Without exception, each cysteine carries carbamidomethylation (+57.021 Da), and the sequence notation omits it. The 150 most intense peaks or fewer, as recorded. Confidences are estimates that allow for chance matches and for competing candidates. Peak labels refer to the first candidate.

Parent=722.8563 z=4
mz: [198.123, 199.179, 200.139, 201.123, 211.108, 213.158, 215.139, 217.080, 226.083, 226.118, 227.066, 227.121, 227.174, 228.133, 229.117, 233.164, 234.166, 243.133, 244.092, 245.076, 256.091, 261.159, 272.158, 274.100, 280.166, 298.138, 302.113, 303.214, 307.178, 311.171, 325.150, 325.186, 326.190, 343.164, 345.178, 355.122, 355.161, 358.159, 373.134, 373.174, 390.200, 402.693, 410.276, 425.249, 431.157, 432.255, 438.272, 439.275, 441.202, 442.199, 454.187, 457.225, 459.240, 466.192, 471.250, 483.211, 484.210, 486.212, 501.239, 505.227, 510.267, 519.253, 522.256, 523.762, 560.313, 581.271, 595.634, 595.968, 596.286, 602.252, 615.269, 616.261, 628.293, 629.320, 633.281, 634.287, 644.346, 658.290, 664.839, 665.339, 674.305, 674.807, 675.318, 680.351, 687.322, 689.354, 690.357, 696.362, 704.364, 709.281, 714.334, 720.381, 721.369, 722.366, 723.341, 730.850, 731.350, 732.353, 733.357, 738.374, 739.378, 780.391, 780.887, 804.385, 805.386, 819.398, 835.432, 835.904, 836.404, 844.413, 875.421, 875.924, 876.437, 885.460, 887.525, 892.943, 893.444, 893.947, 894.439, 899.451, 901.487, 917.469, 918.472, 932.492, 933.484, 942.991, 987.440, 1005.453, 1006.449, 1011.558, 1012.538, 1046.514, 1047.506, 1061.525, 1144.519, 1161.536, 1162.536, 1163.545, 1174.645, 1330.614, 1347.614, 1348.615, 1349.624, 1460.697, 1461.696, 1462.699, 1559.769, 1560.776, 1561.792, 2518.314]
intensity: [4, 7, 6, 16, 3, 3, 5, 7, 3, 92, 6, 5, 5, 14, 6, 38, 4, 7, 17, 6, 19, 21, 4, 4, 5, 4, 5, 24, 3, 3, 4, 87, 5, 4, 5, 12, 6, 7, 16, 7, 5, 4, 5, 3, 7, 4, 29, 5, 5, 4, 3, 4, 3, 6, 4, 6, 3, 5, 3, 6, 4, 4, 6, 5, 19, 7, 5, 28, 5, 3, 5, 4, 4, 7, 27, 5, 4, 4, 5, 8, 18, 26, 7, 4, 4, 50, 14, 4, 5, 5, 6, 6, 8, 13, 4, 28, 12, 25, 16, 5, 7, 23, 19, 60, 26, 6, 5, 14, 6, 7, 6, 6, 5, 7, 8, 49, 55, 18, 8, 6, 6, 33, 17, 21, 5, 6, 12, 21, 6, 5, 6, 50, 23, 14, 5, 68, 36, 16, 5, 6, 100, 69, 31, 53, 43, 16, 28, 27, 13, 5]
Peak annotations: 303.214 (y2+); 432.255 (y3+); 560.313 (y4+); 689.354 (y5+); 345.178 (y5++); 804.385 (y6+); 402.693 (y6++); 917.469 (y7+); 459.240 (y7++); 1046.514 (y8+); 523.762 (y8++); 1161.536 (y9+); 581.271 (y9++); 1347.614 (y10+); 674.305 (y10++); 1460.697 (y11+); 730.850 (y11++); 1559.769 (y12+); 780.391 (y12++); 844.413 (y13++); 892.943 (y14++); 595.634 (y14+++); 261.159 (b2+); 390.200 (b3+); 505.227 (b4+); 633.281 (b5+); 732.353 (b6+); 1005.453 (b9+); 899.451 (y7-H2O+); 1144.519 (y9-NH3+); 835.904 (y13-NH3++); 933.484 (y15-H2O++); 615.269 (b5-H2O+); 616.261 (b5-NH3+); 714.334 (b6-H2O+); 987.440 (b9-H2O+); 233.164 (a2+); 704.364 (a6+); 198.123 (internal PQ-CO); 200.139 (internal QV-CO); 201.123 (internal LD-CO); 213.158 (internal VI); 215.139 (internal LE-CO); 217.080 (internal TD); 226.118 (internal PQ); 227.066 (internal ED-H2O); 228.133 (internal QV); 229.117 (internal LD); 243.133 (internal LE); 244.092 (internal DQ); 245.076 (internal ED); 256.091 (internal GTD-H2O); 274.100 (internal GTD); 302.113 (internal WD); 325.186 (internal VPQ); 355.122 (internal EDQ-H2O); 358.159 (internal LED); 373.134 (internal EDQ); 373.174 (internal VGTD); 431.157 (internal WDE); 438.272 (internal PQVI); 739.378 (internal PQVIWD); 227.121 (internal PQ isotope); 234.166 (a2+ isotope); 326.190 (internal VPQ isotope); 439.275 (internal PQVI isotope); 634.287 (b5+ isotope); 674.807 (y10++ isotope); 690.357 (y5+ isotope); 731.350 (y11++ isotope); 733.357 (b6+ isotope); 780.887 (y12++ isotope); 805.386 (y6+ isotope); 836.404 (y13-NH3++ isotope); 893.444 (y14++ isotope); 893.947 (y14++ 2nd isotope); 918.472 (y7+ isotope); 1006.449 (b9+ isotope); 1162.536 (y9+ isotope); 1163.545 (y9+ 2nd isotope); 1348.615 (y10+ isotope); 1349.624 (y10+ 2nd isotope); 1461.696 (y11+ isotope); 1462.699 (y11+ 2nd isotope); 1560.776 (y12+ isotope); 1561.792 (y12+ 2nd isotope)
Assignment: FLEDQVGTDVPQVIWDELDEQEKR (0.99)
PTMs: none
Molecular formula: C127H194N32O45
Precursor mass error: +2.9 ppm
Intensity explained: 81%
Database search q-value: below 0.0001
Taxon: Mytilus edulis
Residues whose order the peaks leave open: F1-L2, G7-D9, K23-R24

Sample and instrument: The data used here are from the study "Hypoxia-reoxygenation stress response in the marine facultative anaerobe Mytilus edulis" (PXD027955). Derived from Mytilus edulis. Digestive gland mitochondria; Pro-Q Diamond phosphoprotein enrichment; short SDS-PAGE, in-gel reduction, alkylation, trypsin digestion, StageTip cleanup; nano-LC reversed phase ESI-MS/MS on Q Exactive Plus, label-free. Sample details: material: digestive gland mitochondria; extract: phosphoprotein enrichment; treatment: hypoxia-reoxygenation (10 min anoxia, 15 min reoxygenation). Digested with trypsin.